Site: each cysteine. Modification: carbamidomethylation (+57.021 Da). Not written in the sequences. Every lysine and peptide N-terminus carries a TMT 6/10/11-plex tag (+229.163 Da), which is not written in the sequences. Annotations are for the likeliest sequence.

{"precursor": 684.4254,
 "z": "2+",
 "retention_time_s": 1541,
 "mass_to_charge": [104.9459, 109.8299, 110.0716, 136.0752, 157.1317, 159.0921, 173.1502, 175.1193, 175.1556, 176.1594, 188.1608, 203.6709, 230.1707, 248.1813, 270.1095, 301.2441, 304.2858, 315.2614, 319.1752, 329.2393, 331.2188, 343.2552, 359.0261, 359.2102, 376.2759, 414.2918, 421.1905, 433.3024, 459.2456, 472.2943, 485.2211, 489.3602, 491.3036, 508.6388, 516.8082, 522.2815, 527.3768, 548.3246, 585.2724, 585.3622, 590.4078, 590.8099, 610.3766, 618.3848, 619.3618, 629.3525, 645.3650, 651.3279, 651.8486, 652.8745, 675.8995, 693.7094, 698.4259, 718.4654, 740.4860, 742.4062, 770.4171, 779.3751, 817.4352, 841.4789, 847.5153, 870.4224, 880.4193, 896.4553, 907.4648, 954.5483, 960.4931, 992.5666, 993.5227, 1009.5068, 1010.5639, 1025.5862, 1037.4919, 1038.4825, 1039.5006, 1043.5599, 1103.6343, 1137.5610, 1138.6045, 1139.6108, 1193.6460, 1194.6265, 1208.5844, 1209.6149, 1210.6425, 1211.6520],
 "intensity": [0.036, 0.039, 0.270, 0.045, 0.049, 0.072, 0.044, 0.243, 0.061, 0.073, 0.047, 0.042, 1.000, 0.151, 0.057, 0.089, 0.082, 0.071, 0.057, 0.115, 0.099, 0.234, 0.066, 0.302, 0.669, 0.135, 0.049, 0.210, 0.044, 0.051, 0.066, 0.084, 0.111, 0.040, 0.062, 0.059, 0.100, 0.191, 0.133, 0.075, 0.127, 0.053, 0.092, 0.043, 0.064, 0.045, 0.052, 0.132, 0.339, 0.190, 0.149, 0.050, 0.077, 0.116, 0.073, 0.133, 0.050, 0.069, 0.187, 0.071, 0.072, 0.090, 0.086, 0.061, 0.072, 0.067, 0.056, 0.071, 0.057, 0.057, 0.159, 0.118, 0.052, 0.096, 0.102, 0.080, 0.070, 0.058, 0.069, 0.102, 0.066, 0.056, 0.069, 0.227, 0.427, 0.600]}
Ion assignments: 230.1707 -> cleaved tag; 376.2759 -> y1; 110.0716 -> H immonium; 343.2552 -> b1; 414.2918 -> b2; 742.4062 -> y4; 1025.5862 -> y7; 491.3036 -> y2; 527.3768 -> b3; 740.4860 -> b5; 315.2614 -> a1; 841.4789 -> y5; 992.5666 -> b7; 954.5483 -> y6
Potential peptides:
1. IAIVNHDK (confident, 99%)
Modified residues: only the fixed ones
Theoretical neutral mass: 1366.8338 Da
Mass error: +1.8 ppm
Intensity explained: 30%
Bonds covered: 7 of 7
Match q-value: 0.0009
Protein match: ATP-binding cassette sub-family E member 1 (Abce1, A6IYH8)
Order taken from the database: none

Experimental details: The sample was prepared from Rattus norvegicus. The sample: material: adenohypophysis; multiplexed conditions: negative control and GnRH (gonadorelin) treated. The digesting enzyme was trypsin. Measured on Q Exactive HF (HCD).